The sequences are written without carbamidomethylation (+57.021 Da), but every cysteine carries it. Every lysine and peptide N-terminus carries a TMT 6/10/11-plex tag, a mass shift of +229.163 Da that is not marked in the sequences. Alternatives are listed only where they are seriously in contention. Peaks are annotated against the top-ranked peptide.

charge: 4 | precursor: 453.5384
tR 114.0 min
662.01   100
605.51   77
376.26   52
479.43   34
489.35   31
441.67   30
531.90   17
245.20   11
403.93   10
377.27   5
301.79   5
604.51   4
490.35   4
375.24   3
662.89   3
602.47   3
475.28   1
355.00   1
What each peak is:
376.26 → y1 +K
489.35 → y2 +L
245.20 → y2^2
602.47 → y3 +L
301.79 → y3^2
375.24 → y4^2 +F
531.90 → b7^2
605.51 → b8^2 +F
403.93 → b8^3
662.01 → b9^2 +L
441.67 → b9^3
479.43 → b10^3 +L
377.27 → y1+i
490.35 → y2+i
Candidate: HSRPEIIFLLK
Confidence: 0.99
Elemental formula: C80[13C]8H145N19[15N]2O19
Mass error: +0.6 ppm
Share of listed intensity explained: 98%
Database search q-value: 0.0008
Organism: Homo sapiens

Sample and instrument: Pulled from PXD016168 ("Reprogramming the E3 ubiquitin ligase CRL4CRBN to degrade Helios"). The sample comes from Homo sapiens. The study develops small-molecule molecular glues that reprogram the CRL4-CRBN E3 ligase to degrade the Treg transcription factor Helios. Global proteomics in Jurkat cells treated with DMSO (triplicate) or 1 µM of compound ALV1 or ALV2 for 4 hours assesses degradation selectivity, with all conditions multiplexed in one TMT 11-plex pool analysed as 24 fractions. Sample conditions: run type: fraction series; strain: Jurkat; material: cells; health: T-cell acute lymphoblastic leukemia cell line; time: 4 hours; tmt channels: vehicle (DMSO) x3, ALV1 1 µM, ALV2 1 µM; fraction: 6. The digest was prepared with trypsin. These are CID spectra acquired on Orbitrap Fusion Lumos. Expect fragment mass errors of up to 0.5 m/z.